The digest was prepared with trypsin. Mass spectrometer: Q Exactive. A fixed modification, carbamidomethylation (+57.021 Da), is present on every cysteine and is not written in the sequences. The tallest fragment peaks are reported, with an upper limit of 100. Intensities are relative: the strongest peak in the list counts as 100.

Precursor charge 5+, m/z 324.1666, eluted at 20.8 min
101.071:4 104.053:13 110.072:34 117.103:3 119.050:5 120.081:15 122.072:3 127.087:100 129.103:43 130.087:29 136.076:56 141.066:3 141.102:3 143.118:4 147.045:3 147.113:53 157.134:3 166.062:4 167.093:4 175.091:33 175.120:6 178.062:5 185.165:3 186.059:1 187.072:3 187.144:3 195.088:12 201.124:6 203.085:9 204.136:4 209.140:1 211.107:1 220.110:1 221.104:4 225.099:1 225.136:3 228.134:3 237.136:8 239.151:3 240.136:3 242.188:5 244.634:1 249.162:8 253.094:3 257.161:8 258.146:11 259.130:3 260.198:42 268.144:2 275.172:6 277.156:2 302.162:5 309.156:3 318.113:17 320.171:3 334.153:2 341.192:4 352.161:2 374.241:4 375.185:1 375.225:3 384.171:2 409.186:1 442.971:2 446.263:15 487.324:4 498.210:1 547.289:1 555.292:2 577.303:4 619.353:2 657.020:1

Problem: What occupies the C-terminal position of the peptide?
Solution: K (lysine).

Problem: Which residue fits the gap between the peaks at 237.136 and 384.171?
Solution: The residue matching the gap of 147.035 is methionine (M) with oxidation, residue mass 147.035.

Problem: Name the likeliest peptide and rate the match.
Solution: VHM(+15.99)NVGTIGHVDHGK
Posterior probability: 0.98

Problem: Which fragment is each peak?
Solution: 147.113 = y1, 204.136 = y2, 341.192 = y3, 555.292 = y5, 375.185 = y7++, 237.136 = b2, 384.171 = b3, 498.210 = b4, 129.103 = y1-H2O, 130.087 = y1-NH3, 320.171 = b3-CH4SO, 209.140 = a2, 240.136 = int VGT-H2O, 258.146 = int VGT, 352.161 = int HVD, 409.186 = int GHVD, 104.053 = immonium M, 110.072 = immonium H